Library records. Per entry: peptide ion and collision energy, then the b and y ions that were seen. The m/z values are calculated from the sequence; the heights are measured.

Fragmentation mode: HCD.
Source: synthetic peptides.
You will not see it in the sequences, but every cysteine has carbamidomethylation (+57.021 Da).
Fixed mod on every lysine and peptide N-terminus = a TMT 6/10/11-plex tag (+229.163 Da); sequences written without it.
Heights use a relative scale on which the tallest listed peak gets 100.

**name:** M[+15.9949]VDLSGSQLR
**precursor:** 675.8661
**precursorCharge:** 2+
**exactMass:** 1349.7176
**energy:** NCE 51
# M/Z,Intensity,ion
175.1190,100,y1
288.2030,15,y2
324.1772,3,y6^2+
377.2056,8,b1
416.2616,11,y3
476.2740,3,b2
503.2936,5,y4
560.3151,22,y5
591.3010,10,b3
647.3471,8,y6
704.3850,2,b4
760.4312,35,y7
875.4581,4,y8
974.5266,5,y9
END

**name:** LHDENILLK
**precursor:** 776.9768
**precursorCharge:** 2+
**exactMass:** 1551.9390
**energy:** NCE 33
# M/Z,Intensity,ion
343.2543,91,b1
376.2757,100,y1
419.7165,12,b5^2+
476.2585,9,b6^2+
480.3132,40,b2
489.3598,62,y2
532.8005,3,b7^2+
595.3401,91,b3
602.4438,58,y3
605.8533,44,y8^2+
715.5280,19,y4
724.3827,23,b4
829.5709,27,y5
838.4257,38,b5
951.5097,30,b6
958.6135,50,y6
1064.5938,31,b7
1073.6404,32,y7
1177.6779,25,b8
1210.6993,45,y8
END

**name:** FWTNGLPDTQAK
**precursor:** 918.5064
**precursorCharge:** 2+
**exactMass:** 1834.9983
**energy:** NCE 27
# M/Z,Intensity,ion
376.2757,17,y1
377.2386,30,b1
447.3128,14,y2
563.3179,23,b2
575.3714,6,y3
664.3656,14,b3
676.4191,54,y4
730.3907,3,y11^2+
778.4086,13,b4
835.4300,14,b5
888.4988,100,y6
948.5141,70,b6
1001.5829,4,y7
1058.6044,13,y8
1160.5938,31,b8
1172.6472,11,y9
1261.6415,4,b9
1273.6949,14,y10
1389.7001,4,b10
1459.7743,11,y11
1460.7372,10,b11
END

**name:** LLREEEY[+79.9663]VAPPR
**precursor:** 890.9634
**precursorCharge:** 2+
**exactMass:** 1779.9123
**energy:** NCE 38
# M/Z,Intensity,ion
175.1190,47,y1
272.1717,22,y2
343.2543,30,b1
369.2245,100,y3
440.2616,22,y4
456.3383,15,b2
500.2873,9,b6^2+
539.3300,5,y5
612.4395,17,b3
621.8021,33,b7^2+
663.2979,6,y10^2+
671.3363,17,b8^2+
706.8549,25,b9^2+
719.8400,7,y11^2+
741.4821,8,b4
755.3812,5,b10^2+
782.3597,13,y6
803.9076,3,b11^2+
870.5247,13,b5
911.4023,9,y7
999.5672,12,b6
1040.4448,3,y8
1169.4874,4,y9
1242.5969,8,b7
1341.6653,14,b8
1412.7024,28,b9
1509.7551,3,b10
END

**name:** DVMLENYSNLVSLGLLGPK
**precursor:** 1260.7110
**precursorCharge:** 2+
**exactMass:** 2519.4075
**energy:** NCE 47
# M/Z,Intensity,ion
345.1971,100,b1
376.2757,17,y1
444.2656,60,b2
473.3285,24,y2
530.3500,23,y3
575.3060,61,b3
643.4340,6,y4
688.3901,24,b4
813.5396,3,y6
817.4327,19,b5
931.4756,14,b6
1094.5389,3,b7
1181.5710,2,b8
1295.6139,2,b9
END

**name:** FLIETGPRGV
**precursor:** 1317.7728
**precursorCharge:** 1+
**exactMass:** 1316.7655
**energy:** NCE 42
# M/Z,Intensity,ion
377.2386,100,b1
428.2616,4,y4
485.2831,8,y5
490.3227,83,b2
586.3307,12,y6
603.4067,32,b3
715.3734,1,y7
732.4493,30,b4
828.4574,1,y8
833.4970,8,b5
890.5185,3,b6
1143.6724,1,b8
END

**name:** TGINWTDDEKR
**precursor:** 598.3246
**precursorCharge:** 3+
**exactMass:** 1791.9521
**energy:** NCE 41
# M/Z,Intensity,ion
175.1190,74,y1
266.6920,66,y2^2+
331.2179,100,b1
388.2393,57,b2
388.7268,68,y4^2+
446.2403,22,y5^2+
496.7641,3,y6^2+
501.3234,56,b3
532.3768,12,y2
589.8038,5,y7^2+
615.3663,91,b4
646.8253,9,y8^2+
661.4194,14,y3
703.3673,4,y9^2+
731.8781,13,y10^2+
776.4464,11,y4
801.4457,14,b5
809.9275,18,b10^2+
891.4733,9,y5
902.4933,5,b6
992.5210,15,y6
1017.5203,18,b7
1132.5472,17,b8
1178.6003,8,y7
1261.5898,7,b9
1292.6432,10,y8
END

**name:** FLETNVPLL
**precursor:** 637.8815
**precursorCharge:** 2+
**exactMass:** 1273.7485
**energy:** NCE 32
# M/Z,Intensity,ion
245.1860,14,y2
342.2387,78,y3
377.2386,5,b1
441.3072,2,y4
490.3227,6,b2
619.3653,15,b3
720.4130,10,b4
834.4559,100,b5
933.5243,75,b6
1143.6611,1,b8
END

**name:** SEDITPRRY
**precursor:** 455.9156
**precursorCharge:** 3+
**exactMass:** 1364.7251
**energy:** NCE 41
# M/Z,Intensity,ion
296.1717,4,y4^2+
317.2022,6,b1
338.1823,6,y2
403.2376,10,y6^2+
446.2448,19,b2
460.7511,2,y7^2+
494.2834,1,y3
525.2723,1,y8^2+
561.2718,100,b3
591.3362,2,y4
674.3558,7,b4
END

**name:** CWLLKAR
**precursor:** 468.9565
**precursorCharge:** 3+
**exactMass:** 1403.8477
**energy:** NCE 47
# M/Z,Intensity,ion
175.1190,86,y1
246.1561,15,y2
302.2106,2,y3^2+
358.7527,3,y4^2+
390.2009,100,b1
415.2947,4,y5^2+
508.3344,5,y6^2+
576.2802,41,b2
580.3568,4,b5^2+
603.4139,4,y3
689.3643,23,b3
716.4980,5,y4
802.4483,7,b4
829.5821,3,y5
1015.6614,3,y6
END

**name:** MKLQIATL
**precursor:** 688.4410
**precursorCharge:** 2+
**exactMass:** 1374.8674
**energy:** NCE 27
# M/Z,Intensity,ion
233.1496,6,y2
304.1867,2,y3
361.2107,5,b1
417.2708,1,y4
480.3093,31,b4^2+
536.8513,58,b5^2+
545.3293,1,y5
572.3698,100,b6^2+
622.8937,88,b7^2+
718.4686,3,b2
831.5527,3,b3
959.6112,4,b4
1015.6713,2,y7
1072.6953,3,b5
1143.7324,2,b6
END